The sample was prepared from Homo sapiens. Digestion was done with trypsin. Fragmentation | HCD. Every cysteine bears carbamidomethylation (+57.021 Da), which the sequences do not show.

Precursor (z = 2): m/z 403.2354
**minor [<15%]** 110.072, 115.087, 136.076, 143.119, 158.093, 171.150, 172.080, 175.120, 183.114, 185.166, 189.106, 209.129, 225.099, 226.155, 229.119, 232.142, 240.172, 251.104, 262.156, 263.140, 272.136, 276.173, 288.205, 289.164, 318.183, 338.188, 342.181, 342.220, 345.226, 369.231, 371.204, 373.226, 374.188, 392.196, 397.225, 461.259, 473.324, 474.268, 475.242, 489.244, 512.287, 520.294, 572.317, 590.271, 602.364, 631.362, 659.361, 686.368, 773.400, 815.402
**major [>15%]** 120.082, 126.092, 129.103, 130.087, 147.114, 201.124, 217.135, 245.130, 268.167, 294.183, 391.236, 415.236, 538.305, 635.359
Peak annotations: {"Imm-F": 120.082, "y_1-H2O": 129.103, "y_1-NH3": 130.087, "a_1": 143.119, "y_1": 147.114, "internal-PF-CO": 217.135, "a_2": 240.172, "internal-PF": 245.130, "b_2": 268.167, "y_2-H2O": 276.173, "y_2": 294.183, "y_5^2": 318.183, "internal-PFP": 342.181, "y_3-H2O": 373.226, "y_3": 391.236, "internal-FPF": 392.196, "b_3-H2O": 397.225, "b_3": 415.236, "b_4": 512.287, "y_4-H2O": 520.294, "y_4": 538.305, "a_5": 631.362, "y_5": 635.359, "b_5": 659.361}
Candidate peptides:
1) [Acetyl]-KPFPFK, 0.98
Modifications: acetylation on the N-terminus
Chemical formula: C42H60N8O8
Calculated monoisotopic mass: 804.4534 Da
Precursor error: +3.5 ppm
Intensity explained: 66%
Source protein: Protein-arginine deiminase type-1 (PADI1, Q9ULC6)
Location: 652-657
Organism: Homo sapiens
Residues whose order the peaks leave open: none